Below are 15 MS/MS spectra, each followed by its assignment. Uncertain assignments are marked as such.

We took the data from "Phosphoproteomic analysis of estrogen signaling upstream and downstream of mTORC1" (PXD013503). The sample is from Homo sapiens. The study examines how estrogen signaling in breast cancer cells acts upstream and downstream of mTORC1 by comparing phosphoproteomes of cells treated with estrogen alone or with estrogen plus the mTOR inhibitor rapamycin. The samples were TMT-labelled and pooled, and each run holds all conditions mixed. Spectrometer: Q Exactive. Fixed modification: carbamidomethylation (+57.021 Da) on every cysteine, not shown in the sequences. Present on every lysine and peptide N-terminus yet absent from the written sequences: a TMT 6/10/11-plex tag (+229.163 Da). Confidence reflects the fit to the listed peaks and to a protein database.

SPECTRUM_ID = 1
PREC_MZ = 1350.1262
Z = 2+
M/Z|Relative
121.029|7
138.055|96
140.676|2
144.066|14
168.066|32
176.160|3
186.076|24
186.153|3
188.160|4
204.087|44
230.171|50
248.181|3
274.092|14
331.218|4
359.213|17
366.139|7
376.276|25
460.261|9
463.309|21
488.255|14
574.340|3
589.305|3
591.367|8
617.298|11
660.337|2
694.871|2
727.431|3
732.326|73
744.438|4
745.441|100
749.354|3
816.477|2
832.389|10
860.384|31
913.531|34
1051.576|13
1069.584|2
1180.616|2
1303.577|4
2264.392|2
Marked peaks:
376.28	y1 +K
463.31	y2 +S
591.37	y3 +Q
745.44	y5 +PG
816.48	y6 +A
913.53	y7 +P
359.21	b1 +E
488.26	b2 +E
617.30	b3 +E
732.33	b4 +D
860.38	b5 +Q
1303.58	b10
574.34	y3-NH3
727.43	y5-H2O
1069.58	y9-H3PO4
331.22	a1
460.26	a2
589.31	a3
832.39	a5
230.17	intact tag
Suggested sequence: EEEDQPSTSATQSS(ph)PAPGQSK, more likely than not; or EEEDQPSTSATQS(ph)SPAPGQSK, less likely
The peaks do not settle the modification site.
Organism: Homo sapiens; Precursor neutral mass: 2698.238 Da

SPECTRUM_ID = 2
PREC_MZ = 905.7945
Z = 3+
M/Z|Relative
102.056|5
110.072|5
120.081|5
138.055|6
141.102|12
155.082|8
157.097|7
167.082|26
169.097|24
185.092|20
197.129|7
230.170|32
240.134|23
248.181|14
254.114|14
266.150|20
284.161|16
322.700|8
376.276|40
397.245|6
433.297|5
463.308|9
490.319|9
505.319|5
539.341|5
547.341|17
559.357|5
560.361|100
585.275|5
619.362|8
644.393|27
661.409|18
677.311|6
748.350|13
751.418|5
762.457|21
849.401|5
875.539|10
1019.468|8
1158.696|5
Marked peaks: none made
Suggested sequence: not identified
Precursor neutral mass: 2714.362 Da

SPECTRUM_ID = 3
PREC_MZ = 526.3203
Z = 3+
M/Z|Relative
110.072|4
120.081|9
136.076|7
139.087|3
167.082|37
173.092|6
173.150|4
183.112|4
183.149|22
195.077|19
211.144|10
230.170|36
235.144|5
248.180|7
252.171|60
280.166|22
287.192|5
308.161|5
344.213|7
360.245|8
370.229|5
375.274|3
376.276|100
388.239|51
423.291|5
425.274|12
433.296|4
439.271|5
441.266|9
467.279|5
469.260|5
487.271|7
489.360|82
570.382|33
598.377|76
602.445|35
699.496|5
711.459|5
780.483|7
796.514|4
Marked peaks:
376.28	y1 +K
489.36	y2 +I
602.45	y3 +L
699.50	y4 +P
287.19	b1 +G
388.24	b2 +T
598.38	b4 +PL
711.46	b5 +I
370.23	b2-H2O
467.28	b3-H2O
780.48	b6-H3PO4
360.25	a2
570.38	a4
183.15	int PL-CO
211.14	int PL
425.27	int TPLI
230.17	intact tag
Suggested sequence: GTPLIS(ph)PLIK, almost certain
Modified residues: phosphorylation on S6; Elemental formula: C65[13C]8H128N13[15N]2O20P; Error: -1.0 ppm; Organism: Homo sapiens; Precursor neutral mass: 1575.939 Da

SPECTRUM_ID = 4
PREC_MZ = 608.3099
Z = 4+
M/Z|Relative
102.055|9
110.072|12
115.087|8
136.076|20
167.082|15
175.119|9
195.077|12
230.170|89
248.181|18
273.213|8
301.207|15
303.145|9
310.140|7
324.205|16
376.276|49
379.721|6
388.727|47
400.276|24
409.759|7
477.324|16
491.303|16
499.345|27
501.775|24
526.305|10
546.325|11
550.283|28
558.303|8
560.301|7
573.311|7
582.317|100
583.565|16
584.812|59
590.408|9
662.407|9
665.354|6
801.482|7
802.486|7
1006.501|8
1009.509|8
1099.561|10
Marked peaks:
376.28	y1 +K
491.30	y2 +D
324.21	y3^2+ +R
388.73	y4^2+ +E
501.78	y6^2+ +PE
301.21	b1 +A
400.28	b2 +V
499.35	b3 +V
662.41	b4 +Y
409.76	b5^2+ +R
582.32	b8^2+ +ETD
379.72	y4-H2O^2+
584.81	y8-H3PO4^2+
801.48	b5-NH3
573.31	b8-H2O^2+
665.35	b10-H3PO4^2+
273.21	a1
583.57	parent-H3PO4^4+
102.06	immonium E
136.08	immonium Y
230.17	intact tag
802.49	b5-NH3 iso1
Suggested sequence: AVVYRETDPS(ph)PEERDK at M+1, almost certain
Modified residues: phosphorylation on S10; Elemental formula: C96[13C]8H168N25[15N]2O37P; Organism: Homo sapiens; Precursor neutral mass: 2429.210 Da (M+1 peak)

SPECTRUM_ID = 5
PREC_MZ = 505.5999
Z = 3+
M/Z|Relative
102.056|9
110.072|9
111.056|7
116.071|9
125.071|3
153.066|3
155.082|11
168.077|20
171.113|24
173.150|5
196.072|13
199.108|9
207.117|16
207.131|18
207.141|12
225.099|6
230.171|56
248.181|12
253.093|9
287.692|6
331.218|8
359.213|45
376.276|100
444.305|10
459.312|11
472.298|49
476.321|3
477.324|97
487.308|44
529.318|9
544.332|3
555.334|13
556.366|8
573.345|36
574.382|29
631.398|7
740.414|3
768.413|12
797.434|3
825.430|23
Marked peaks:
376.28	y1 +K
477.32	y2 +T
574.38	y3 +P
287.69	y3^2+
631.40	y4 +G
359.21	b1 +E
472.30	b2 +L
573.35	b3 +T
459.31	y2-H2O
556.37	y3-H2O
555.33	b3-H2O
331.22	a1
444.31	a2
155.08	int GP
171.11	int PT-CO
199.11	int PT
102.06	immonium E
230.17	intact tag
Suggested sequence: ELTSS(ph)GGPTK, more likely than not; or ELTS(ph)SGGPTK, less likely
The peaks do not settle the modification site.
Organism: Homo sapiens; Precursor neutral mass: 1513.778 Da

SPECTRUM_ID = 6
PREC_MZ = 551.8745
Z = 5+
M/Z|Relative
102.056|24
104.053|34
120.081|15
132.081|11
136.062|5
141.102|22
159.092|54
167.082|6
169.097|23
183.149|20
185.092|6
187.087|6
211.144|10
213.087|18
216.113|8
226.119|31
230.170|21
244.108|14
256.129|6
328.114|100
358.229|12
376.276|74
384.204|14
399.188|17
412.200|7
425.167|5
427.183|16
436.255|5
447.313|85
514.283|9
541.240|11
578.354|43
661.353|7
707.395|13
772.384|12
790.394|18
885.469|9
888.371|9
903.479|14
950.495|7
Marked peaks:
376.28	y1 +K
447.31	y2 +A
578.35	y3 +M
707.40	y4 +E
950.50	y6 +GW
358.23	b1 +Q
888.37	b5
514.28	b3-H3PO4
661.35	b4-H3PO4
790.39	b5-H3PO4
903.48	b6-H3PO4
141.10	int PA-CO
169.10	int PA
183.15	int IP-CO
185.09	int PD-CO
211.14	int IP
213.09	int PD
216.11	int GW-CO
226.12	int PAG
244.11	int GW
328.11	int PDD
412.20	int PAGW
427.18	int PDDV
436.26	int PLPAG
541.24	int PAGWE
102.06	immonium E
104.05	immonium M
120.08	immonium F
159.09	immonium W
230.17	intact tag
Suggested sequence: QS(ph)SFEIPDDVPLPAGWEMAK, about even; or QSS(ph)FEIPDDVPLPAGWEMAK, about even
The peaks do not settle the modification site.
Organism: Homo sapiens; Precursor neutral mass: 2754.336 Da

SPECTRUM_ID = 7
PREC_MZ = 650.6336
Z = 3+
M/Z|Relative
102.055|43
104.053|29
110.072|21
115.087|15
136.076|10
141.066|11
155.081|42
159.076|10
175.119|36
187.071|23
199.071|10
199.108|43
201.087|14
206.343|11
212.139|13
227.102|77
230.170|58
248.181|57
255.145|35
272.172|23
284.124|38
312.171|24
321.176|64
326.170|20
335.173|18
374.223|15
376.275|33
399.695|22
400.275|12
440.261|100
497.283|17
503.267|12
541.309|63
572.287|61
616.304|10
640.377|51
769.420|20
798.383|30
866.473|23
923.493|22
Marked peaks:
175.12	y1 +R
272.17	y2 +P
440.26	y4 +PA
541.31	y5 +T
640.38	y6 +V
769.42	y7 +E
866.47	y8 +P
923.49	y9 +G
374.22	b2 +GS
503.27	b3 +E
255.15	y2-NH3
572.29	b4-H3PO4
798.38	b6-H3PO4
155.08	int GP
199.11	int TP
227.10	int PE
284.12	int GPE
326.17	int PEV
102.06	immonium E
104.05	immonium M
230.17	intact tag
Suggested sequence: GSES(ph)PEMGPEVTPAPR, almost certain
Modified residues: phosphorylation on S4; Elemental formula: C76[13C]4H130N20[15N]O31PS; Error: -0.8 ppm; Organism: Homo sapiens; Precursor neutral mass: 1948.879 Da

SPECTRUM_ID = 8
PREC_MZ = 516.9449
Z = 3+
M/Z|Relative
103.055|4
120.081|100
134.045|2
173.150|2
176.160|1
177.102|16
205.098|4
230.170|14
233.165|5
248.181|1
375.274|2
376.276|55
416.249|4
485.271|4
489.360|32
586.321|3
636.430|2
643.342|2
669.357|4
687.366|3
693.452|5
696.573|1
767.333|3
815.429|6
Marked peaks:
376.28	y1 +K
489.36	y2 +L
636.43	y3 +F
693.45	y4 +G
416.25	b1 +W
485.27	b2-H3PO4
586.32	b3-H3PO4
687.37	b4-H3PO4
767.33	b4-H2O
815.43	b6-H3PO4
177.10	int GF-CO
205.10	int GF
120.08	immonium F
230.17	intact tag
Suggested sequence: WS(ph)TTAGFLK, highly likely; or WST(ph)TAGFLK, less likely
The peaks do not settle the modification site.
Modified residues: phosphorylation on S2; Elemental formula: C64[13C]8H112N13[15N]2O20P; Error: -1.7 ppm; Organism: Homo sapiens; Precursor neutral mass: 1547.813 Da

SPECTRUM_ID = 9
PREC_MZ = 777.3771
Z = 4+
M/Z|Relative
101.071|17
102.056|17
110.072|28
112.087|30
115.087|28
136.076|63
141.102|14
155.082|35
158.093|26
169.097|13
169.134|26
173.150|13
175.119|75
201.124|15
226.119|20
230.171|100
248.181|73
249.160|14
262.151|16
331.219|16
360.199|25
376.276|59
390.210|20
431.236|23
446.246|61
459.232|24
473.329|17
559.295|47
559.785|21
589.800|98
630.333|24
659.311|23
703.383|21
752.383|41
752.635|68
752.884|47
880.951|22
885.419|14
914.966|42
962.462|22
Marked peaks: none made
Suggested sequence: unassigned
Precursor neutral mass: 3105.479 Da

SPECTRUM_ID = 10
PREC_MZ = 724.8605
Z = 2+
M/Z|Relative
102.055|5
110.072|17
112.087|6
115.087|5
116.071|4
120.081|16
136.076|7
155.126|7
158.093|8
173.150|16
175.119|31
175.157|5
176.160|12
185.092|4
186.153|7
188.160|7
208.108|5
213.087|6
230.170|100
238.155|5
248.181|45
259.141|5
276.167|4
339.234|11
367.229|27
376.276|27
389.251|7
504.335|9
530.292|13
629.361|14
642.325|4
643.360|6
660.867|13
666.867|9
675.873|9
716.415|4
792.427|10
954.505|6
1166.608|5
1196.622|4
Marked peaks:
175.12	y1 +R
276.17	y2 +T
389.25	y3 +L
367.23	b1 +H
530.29	b2 +Y
629.36	b3 +V
792.43	b4 +Y
158.09	y1-NH3
259.14	y2-NH3
339.23	a1
675.87	parent-H3PO4^2+
110.07	immonium H
112.09	immonium R-NH3
136.08	immonium Y
230.17	intact tag
Suggested sequence: HYVYS(ph)TLTR, more likely than not; or HYVYST(ph)LTR, less likely; or HYVY(ph)STLTR, less likely
The peaks do not settle the modification site.
Organism: Homo sapiens; Precursor neutral mass: 1447.706 Da

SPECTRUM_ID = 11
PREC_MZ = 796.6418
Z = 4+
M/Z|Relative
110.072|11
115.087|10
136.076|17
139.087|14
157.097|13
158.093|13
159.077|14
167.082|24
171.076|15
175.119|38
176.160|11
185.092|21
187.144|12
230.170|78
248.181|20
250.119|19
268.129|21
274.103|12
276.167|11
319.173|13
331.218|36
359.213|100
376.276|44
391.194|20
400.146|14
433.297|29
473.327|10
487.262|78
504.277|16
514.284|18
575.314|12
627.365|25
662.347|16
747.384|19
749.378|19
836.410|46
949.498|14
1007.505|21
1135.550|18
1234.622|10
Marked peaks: none made
Suggested sequence: none found
Precursor neutral mass: 3182.538 Da

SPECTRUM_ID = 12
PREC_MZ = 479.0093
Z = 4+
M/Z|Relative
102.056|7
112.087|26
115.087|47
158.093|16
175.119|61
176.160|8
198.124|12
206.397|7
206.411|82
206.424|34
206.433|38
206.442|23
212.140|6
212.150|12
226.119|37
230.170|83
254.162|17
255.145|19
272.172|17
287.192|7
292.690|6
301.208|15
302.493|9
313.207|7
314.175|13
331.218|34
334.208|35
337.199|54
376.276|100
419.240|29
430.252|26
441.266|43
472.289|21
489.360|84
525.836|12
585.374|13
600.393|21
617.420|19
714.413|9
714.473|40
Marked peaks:
376.28	y1 +K
489.36	y2 +L
617.42	y3 +Q
714.47	y4 +P
331.22	b1 +T
292.69	b3^2+ +PR
600.39	y3-NH3
525.84	y7-H3PO4^2+
334.21	b4-H3PO4^2+
112.09	immonium R-NH3
230.17	intact tag
Suggested sequence: TPRT(ph)PRT(ph)PQLK, almost certain
Modified residues: phosphorylation on T4 and phosphorylation on T7; Elemental formula: C72[13C]8H141N21[15N]2O26P2; Error: -1.1 ppm; Organism: Homo sapiens; Precursor neutral mass: 1912.008 Da

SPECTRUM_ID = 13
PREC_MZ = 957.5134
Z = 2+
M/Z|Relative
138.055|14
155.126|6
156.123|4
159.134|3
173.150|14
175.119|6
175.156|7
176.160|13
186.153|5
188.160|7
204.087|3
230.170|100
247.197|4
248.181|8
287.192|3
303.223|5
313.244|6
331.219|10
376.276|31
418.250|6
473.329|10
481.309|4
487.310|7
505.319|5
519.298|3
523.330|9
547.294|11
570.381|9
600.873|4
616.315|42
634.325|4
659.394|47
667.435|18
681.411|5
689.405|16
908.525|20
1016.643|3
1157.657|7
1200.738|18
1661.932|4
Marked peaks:
376.28	y1 +K
505.32	y2 +E
659.39	y4 +PG
1016.64	y5 +K
1200.74	y7 +PS
600.87	y7^2+
331.22	b1 +T
418.25	b2 +S
547.29	b3 +E
487.31	y2-H2O
616.32	b4-H3PO4
1157.66	b7-H3PO4
303.22	a1
519.30	a3
908.53	parent-H3PO4^2+
230.17	intact tag
Suggested sequence: TSES(ph)PSKPGEK, almost certain
Modified residues: phosphorylation on S4; Elemental formula: C71[13C]12H140N16[15N]3O29P; Error: +0.4 ppm; Precursor neutral mass: 1913.012 Da

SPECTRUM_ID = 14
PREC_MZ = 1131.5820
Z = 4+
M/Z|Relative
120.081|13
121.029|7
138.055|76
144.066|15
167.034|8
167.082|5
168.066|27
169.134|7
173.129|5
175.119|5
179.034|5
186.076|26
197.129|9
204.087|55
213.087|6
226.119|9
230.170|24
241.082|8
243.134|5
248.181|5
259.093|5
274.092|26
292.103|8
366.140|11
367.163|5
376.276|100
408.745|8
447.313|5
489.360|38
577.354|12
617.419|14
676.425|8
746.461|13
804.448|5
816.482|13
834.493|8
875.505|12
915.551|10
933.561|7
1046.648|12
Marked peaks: none made
Suggested sequence: unknown
Precursor neutral mass: 4522.299 Da

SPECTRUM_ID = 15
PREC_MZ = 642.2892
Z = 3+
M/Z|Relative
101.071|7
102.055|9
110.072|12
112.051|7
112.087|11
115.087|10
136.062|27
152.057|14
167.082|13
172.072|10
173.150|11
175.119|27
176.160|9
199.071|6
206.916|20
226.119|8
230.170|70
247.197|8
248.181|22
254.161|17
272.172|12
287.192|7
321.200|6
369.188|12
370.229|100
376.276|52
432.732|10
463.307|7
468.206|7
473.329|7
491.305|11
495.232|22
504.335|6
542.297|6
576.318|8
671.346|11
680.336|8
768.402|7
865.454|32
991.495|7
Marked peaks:
175.12	y1 +R
671.35	y7
768.40	y8 +P
865.45	y9 +P
287.19	b1 +G
468.21	b2 +T(ph)
991.50	y11-H3PO4
680.34	y14-H3PO4^2+
370.23	b2-H3PO4
226.12	int PGA
369.19	int PRN(deam)
112.09	immonium R-NH3
230.17	intact tag
Suggested sequence: GT(ph)PRN(deam)GS(ph)PPPGAPSSR, highly likely
Modified residues: phosphorylation on T2, deamidation on N5 and phosphorylation on S7; Elemental formula: C71[13C]4H124N23[15N]O31P2; Error: +0.7 ppm; Organism: Homo sapiens; Precursor neutral mass: 1923.846 Da